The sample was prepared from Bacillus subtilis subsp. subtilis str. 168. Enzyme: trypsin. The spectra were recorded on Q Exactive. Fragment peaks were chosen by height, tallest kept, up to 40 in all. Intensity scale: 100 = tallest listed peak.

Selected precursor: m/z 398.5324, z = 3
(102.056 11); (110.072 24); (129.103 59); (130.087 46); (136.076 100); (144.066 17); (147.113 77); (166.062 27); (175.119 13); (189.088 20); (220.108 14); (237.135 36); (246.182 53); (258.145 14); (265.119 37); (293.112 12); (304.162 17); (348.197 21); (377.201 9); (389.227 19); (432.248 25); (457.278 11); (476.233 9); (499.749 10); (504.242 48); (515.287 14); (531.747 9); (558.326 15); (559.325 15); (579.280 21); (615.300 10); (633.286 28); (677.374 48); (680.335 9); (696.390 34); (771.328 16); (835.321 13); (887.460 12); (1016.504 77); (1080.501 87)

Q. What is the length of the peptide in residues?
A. The peptide has 10 residues.

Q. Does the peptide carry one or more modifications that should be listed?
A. Yes, oxidation on M6.

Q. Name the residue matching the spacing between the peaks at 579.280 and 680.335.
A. gap=101.055; residue=threonine (T); residue mass=101.048

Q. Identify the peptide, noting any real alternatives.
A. IERDTM(ox)GEVK (high)

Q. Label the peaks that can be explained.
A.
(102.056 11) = imm. E; (110.072 24) = unassigned; (129.103 59) = y1-H2O; (130.087 46) = y1-NH3; (136.076 100) = unassigned; (144.066 17) = unassigned; (147.113 77) = y1; (166.062 27) = unassigned; (175.119 13) = unassigned; (189.088 20) = unassigned; (220.108 14) = unassigned; (237.135 36) = unassigned; (246.182 53) = y2; (258.145 14) = unassigned; (265.119 37) = unassigned; (293.112 12) = unassigned; (304.162 17) = unassigned; (348.197 21) = unassigned; (377.201 9) = prec-CH4SO+++; (389.227 19) = unassigned; (432.248 25) = y4; (457.278 11) = unassigned; (476.233 9) = y8++; (499.749 10) = unassigned; (504.242 48) = unassigned; (515.287 14) = y5-CH4SO; (531.747 9) = y9-H2O++; (558.326 15) = unassigned; (559.325 15) = unassigned; (579.280 21) = y5; (615.300 10) = unassigned; (633.286 28) = unassigned; (677.374 48) = unassigned; (680.335 9) = y6; (696.390 34) = unassigned; (771.328 16) = unassigned; (835.321 13) = unassigned; (887.460 12) = y8-CH4SO; (1016.504 77) = y9-CH4SO; (1080.501 87) = y9

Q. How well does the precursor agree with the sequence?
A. theoretical_mz=398.5325; error=-0.3 ppm.

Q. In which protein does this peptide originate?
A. Fumarate hydratase class II (fumC, P07343), residues 5 to 14.

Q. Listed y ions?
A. y1, y2, y4, y5, y6, y8 and y9.

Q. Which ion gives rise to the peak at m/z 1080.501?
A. Assignment for m/z 1080.501: y9, i.e. the last 9 residues (ERDTMGEVK), charge 1+.